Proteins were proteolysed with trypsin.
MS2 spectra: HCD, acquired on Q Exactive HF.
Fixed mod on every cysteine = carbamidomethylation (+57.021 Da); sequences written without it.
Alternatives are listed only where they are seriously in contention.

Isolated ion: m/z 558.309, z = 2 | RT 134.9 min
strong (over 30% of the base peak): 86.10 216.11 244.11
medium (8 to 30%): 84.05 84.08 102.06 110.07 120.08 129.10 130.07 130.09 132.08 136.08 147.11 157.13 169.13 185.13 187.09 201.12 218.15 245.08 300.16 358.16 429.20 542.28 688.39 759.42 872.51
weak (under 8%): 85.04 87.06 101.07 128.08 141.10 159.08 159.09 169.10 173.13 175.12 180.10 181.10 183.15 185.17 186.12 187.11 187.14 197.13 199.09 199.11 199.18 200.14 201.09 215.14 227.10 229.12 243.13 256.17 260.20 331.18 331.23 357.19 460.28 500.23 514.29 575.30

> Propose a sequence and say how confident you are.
{"GWIALDELAK": "almost certain"}

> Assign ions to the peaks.
84.05 (immonium E-H2O); 84.08 (immonium K-NH3); 86.10 (immonium L/I); 102.06 (immonium E); 129.10 (y1-H2O); 130.09 (y1-NH3); 147.11 (y1); 157.13 (int(IA-CO)); 159.09 (immonium W); 185.13 (int(IA)); 200.14 (y2-H2O); 201.12 (y2-NH3); 215.14 (int(EL-CO)); 216.11 (a2); 218.15 (y2); 229.12 (int(LD)); 243.13 (int(EL)); 244.11 (b2); 245.08 (int(DE)); 300.16 (int(ALD)); 331.23 (y3); 357.19 (b3); 358.16 (int(LDE)); 429.20 (int(ALDE)); 460.28 (y4); 575.30 (y5); 688.39 (y6); 759.42 (y7); 872.51 (y8)

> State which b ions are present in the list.
b2 and b3.

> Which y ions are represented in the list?
y1, y2, y3, y4, y5, y6, y7 and y8.

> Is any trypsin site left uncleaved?
No.